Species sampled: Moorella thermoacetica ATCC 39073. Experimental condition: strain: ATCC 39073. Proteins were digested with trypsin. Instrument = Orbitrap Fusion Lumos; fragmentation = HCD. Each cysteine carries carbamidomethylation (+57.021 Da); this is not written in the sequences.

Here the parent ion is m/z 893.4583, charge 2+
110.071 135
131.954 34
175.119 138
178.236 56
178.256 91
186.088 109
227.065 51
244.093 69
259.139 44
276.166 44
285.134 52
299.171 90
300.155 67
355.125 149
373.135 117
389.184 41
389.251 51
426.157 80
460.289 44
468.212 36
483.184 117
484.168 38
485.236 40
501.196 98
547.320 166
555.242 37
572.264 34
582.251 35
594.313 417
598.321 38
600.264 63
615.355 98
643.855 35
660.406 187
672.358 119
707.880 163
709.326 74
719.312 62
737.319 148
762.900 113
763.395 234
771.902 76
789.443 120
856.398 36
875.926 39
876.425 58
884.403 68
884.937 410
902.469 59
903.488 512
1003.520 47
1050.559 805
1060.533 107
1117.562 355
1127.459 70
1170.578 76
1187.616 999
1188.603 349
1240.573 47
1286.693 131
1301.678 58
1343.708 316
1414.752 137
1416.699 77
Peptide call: ANLADLAGGTATDNAAIAR [high]
Formula: C73H124N24O28
Share of listed intensity explained: 25%
Backbone bonds with an ion: 11 of 18
Observed mass: 1784.902 Da
Order not fixed by the main ion series: A1-N2, A11-D13, N14-A18
Fragment ions:
175.119	y1+
186.088	b2+
299.171	b3+
300.155	internal LAD
468.212	b5-NH3+
485.236	b5+
598.321	b6+
615.355	y6+
884.937	p-NH3++
902.469	y9+
1003.520	y10+
1060.533	y11+
1117.562	y12+
1170.578	y13-H2O+
1188.603	y13+
1301.678	y14+
1416.699	y15+